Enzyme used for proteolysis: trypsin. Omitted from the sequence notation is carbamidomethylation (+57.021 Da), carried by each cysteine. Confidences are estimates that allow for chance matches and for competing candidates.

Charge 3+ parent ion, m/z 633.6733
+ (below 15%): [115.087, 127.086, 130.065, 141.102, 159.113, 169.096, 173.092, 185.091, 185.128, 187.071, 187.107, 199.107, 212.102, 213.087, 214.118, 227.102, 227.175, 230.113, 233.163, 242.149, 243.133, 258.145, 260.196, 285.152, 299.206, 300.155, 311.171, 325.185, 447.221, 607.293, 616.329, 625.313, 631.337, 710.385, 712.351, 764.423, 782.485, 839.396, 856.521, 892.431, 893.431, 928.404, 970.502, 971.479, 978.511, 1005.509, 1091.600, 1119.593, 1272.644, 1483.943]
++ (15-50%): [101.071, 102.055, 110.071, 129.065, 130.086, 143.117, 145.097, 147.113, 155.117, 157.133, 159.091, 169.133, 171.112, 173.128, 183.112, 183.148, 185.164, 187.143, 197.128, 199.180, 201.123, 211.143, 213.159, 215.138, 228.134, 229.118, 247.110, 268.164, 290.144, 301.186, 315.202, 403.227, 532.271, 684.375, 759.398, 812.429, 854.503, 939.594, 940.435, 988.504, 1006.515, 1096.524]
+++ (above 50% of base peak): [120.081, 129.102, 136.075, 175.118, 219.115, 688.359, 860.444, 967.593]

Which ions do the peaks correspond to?
y_1 +R: 175.118
y_2 +N[Deamidated]: 290.144
y_3 +I: 403.227
y_4 +E: 532.271
y_5 +V: 631.337
y_6 +G: 688.359
y_7 +A: 759.398
y_8 +T: 860.444
y_9 +Q: 988.504
y_13: 1272.644
b_2 +M[Oxidation]V: 247.110
b_7: 684.375
b_9 +AG: 812.429
y_9-NH3: 971.479
b_2-CH4SO: 183.112
a_2: 219.115
TAG-H2O internal: 212.102
GLG internal: 228.134
TAG internal: 230.113
LGA internal: 242.149
PIG internal: 268.164
GVQ internal: 285.152
imm. Q: 101.071
imm. E: 102.055

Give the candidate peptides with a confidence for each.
{"M[Oxidation]VPIGLGAGVQTAGVEIN[Deamidated]R": "fairly high, 95%"}

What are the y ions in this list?
y1, y2, y3, y4, y5, y6, y7, y8, y9 and y13.

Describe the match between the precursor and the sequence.
m/z (calc) = 633.6717; error = +2.6 ppm.